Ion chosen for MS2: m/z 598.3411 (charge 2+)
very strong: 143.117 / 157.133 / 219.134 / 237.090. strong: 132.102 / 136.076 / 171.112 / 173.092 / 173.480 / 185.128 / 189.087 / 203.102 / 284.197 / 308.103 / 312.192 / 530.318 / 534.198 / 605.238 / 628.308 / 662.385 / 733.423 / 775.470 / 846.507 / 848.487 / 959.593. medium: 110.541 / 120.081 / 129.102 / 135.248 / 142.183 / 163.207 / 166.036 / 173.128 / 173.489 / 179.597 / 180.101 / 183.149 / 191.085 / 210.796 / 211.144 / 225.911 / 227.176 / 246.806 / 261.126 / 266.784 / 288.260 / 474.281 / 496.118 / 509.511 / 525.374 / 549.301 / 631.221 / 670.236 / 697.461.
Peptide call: ALYSKGILLM(+15.99)A
Certainty: firm, 99%
PTMs: oxidation on M10; Formula: C55H94N12O15S; Calculated monoisotopic mass: 1194.6682 Da; Precursor mass error: -0.5 ppm; Cleavages seen: 5 of 10; Taxon: Homo sapiens; Measured neutral mass: 1194.668 Da; Residues whose order the peaks leave open: A1-L2, S4-I7, M10-A11
Annotation: 237.090 -> y2, 848.487 -> y8, 185.128 -> b2, 733.423 -> b7, 846.507 -> b8, 959.593 -> b9, 173.092 -> y2-CH4SO, 697.461 -> y7-CH4SO, 157.133 -> a2, 284.197 -> int. GIL, 136.076 -> immonium Y

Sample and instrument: Species of origin: Homo sapiens. Sample details: run type: fraction series; strain: SK-N-MC expressing HLA-A*02:01; material: cells; health: Ewing sarcoma; treatment: untreated; extract: HLA class I peptides (bb7.2 immunoprecipitation); fraction: 8. The analysis was done without digesting the sample with a protease. Data were collected on Orbitrap Fusion.